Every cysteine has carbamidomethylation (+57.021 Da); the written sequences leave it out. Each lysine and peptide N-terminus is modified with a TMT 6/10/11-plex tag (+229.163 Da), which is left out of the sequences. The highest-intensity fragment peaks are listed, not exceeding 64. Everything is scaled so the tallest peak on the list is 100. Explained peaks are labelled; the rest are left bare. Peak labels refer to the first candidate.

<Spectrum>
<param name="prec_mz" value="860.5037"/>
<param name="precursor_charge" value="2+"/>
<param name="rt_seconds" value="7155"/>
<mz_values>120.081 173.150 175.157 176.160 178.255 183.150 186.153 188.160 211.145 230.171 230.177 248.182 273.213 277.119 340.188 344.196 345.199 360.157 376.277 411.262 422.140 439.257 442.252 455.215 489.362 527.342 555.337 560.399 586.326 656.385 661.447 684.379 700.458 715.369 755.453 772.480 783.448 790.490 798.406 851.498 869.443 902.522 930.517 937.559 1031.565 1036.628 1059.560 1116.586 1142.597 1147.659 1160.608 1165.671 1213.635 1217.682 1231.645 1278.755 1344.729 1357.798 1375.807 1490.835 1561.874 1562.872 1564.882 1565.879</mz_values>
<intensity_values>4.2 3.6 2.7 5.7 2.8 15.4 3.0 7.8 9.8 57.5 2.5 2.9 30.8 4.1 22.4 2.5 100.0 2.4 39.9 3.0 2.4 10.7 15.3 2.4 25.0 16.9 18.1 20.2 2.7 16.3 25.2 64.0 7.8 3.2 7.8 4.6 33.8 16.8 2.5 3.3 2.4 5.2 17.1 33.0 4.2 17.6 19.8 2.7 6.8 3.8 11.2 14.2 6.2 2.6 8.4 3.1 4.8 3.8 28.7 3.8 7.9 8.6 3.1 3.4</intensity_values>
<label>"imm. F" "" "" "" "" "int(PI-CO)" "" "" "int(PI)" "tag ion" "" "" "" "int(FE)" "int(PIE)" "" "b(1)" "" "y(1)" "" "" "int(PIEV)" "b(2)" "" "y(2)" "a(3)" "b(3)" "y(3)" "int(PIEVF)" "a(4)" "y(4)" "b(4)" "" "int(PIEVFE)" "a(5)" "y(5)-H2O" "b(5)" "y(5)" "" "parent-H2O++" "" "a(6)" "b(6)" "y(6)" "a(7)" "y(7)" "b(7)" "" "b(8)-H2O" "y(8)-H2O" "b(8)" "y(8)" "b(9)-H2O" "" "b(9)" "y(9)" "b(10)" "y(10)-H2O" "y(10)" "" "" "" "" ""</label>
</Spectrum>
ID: DPIEVFETALK [firm, 99%]
Calculated mass: 1718.9860 Da
Explained intensity: 86%
Bond coverage: 10 of 10
Protein: Small ribosomal subunit protein uS7 (rpsG, B8G1W2)
Position in protein: 57-67
Measured neutral mass: 1718.993 Da

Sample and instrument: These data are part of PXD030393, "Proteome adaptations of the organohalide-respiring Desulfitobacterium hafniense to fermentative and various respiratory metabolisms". The sample originates from Desulfitobacterium hafniense DCB-2. Sample conditions: strain: DCB-2; material: cells; extract: OFF-Gel peptide fraction; fraction: 01. The protease used was trypsin. Acquisition: HCD on Orbitrap Fusion Lumos.